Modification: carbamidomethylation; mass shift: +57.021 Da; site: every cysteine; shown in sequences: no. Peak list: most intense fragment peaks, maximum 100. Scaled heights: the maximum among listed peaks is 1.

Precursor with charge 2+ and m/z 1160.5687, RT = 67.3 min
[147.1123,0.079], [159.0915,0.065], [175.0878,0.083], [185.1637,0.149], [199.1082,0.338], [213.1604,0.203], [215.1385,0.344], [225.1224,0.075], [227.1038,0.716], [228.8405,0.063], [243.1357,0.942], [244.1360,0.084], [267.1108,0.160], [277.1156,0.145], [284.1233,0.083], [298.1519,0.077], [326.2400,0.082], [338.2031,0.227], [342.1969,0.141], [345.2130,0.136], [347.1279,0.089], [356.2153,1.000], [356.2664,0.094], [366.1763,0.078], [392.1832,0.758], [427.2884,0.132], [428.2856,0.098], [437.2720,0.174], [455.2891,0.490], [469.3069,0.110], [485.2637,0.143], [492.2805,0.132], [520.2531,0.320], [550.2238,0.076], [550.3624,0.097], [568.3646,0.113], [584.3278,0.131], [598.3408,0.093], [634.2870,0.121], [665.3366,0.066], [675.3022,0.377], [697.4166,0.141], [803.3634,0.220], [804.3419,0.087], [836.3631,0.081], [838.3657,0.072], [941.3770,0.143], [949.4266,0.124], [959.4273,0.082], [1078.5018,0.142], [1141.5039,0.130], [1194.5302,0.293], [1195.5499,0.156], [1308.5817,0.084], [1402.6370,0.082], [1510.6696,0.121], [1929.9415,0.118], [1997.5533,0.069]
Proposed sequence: ELLVIELSDNPGVHEPGEPEF
Match probability: 99%
Monoisotopic mass: 2319.1271 Da | Precursor mass error: -1.8 ppm | Protein's organism: Homo sapiens | Measured neutral mass: 2319.123 Da | Cleavage: one end was not made by the enzyme | Order taken from the database: E1-L2, S8-D9, P11-H14, P16-E18, P19-F21
Ions assigned: y3 (392.1832), y6 (675.3022), y7 (804.3419), y11 (1194.5302), y12 (1308.5817), y14 (1510.6696), b2 (243.1357), b3 (356.2153), b4 (455.2891), b5 (568.3646), b6 (697.4166), y2-H2O (277.1156), y15-H2O^2 (803.3634), b2-H2O (225.1224), b3-H2O (338.2031), b4-H2O (437.2720), b5-H2O (550.3624), a2 (215.1385), int. LV-CO (185.1637), int. EP-CO (199.1082), int. LV (213.1604), int. EP (227.1038), int. HE (267.1108), int. EPG (284.1233), int. VHE (366.1763), int. PGVHE (520.2531)

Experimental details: Sample species: Homo sapiens. Sample details: material: spermatozoa; clinical group: healthy normozoospermic fertile. The protease here was trypsin. Measured on Q Exactive HF.